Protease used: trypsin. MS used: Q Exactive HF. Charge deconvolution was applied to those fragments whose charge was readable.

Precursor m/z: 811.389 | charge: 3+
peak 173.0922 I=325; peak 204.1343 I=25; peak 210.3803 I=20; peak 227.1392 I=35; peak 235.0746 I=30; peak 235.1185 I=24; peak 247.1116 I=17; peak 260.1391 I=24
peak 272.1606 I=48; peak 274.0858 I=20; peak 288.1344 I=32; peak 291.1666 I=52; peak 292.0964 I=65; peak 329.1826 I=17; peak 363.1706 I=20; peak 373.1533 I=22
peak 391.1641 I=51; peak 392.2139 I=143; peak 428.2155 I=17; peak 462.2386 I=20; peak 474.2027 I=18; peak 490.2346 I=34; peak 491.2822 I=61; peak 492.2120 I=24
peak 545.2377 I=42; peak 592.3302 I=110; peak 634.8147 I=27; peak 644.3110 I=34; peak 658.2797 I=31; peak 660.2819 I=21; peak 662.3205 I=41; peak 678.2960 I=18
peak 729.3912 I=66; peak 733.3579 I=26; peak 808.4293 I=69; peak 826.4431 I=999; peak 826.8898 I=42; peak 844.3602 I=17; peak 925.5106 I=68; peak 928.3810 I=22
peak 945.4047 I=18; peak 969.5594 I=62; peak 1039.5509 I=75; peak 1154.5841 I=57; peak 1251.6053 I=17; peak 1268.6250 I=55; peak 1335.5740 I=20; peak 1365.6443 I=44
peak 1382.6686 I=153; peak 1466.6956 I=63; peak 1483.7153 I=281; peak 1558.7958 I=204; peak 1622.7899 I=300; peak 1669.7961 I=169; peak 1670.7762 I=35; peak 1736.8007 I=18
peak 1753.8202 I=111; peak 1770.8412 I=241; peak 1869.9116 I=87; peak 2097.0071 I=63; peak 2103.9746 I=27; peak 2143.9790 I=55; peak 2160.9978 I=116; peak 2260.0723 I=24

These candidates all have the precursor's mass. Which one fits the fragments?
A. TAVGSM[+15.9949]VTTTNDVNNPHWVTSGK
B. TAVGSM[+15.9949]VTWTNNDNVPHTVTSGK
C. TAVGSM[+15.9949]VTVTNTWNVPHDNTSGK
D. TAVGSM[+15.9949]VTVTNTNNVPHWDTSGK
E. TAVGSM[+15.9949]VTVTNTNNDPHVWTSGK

B, namely TAVGSM[+15.9949]VTWTNNDNVPHTVTSGK. Matched ions (b and y): 14 for A, 24 for B, 13 for C, 13 for D and 13 for E.

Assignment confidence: very high, 99%
Explained peaks: 173.0922 b(2) | 204.1343 y(2) | 235.0746 internal SM[+15.9949] | 235.1185 internal PH | 247.1116 internal M[+15.9949]V | 260.1391 internal TW-CO | 272.1606 b(3) | 274.0858 internal GSM[+15.9949]-H2O | 288.1344 internal TW | 291.1666 y(3) | 292.0964 internal GSM[+15.9949] | 329.1826 b(4) | 391.1641 internal VGSM[+15.9949] | 392.2139 y(4) | 491.2822 y(5) | 545.2377 b(6)-H2O | 592.3302 y(6) | 634.8147 y(12)^2+ | 644.3110 b(7)-H2O | 662.3205 b(7) | 729.3912 y(7) | 733.3579 y(14)-H2O^2+ | 808.4293 y(8)-H2O | 826.4431 y(8) | 826.8898 y(15)-NH3^2+ | 925.5106 y(9) | 1039.5509 y(10) | 1154.5841 y(11) | 1251.6053 y(12)-NH3 | 1268.6250 y(12) | 1365.6443 y(13)-NH3 | 1382.6686 y(13) | 1466.6956 y(14)-NH3 | 1483.7153 y(14) | 1669.7961 y(15) | 1753.8202 y(16)-NH3 | 1770.8412 y(16) | 1869.9116 y(17) | 2097.0071 y(20)-CH4SO | 2103.9746 y(19) | 2143.9790 y(20)-NH3 | 2160.9978 y(20) | 2260.0723 y(21)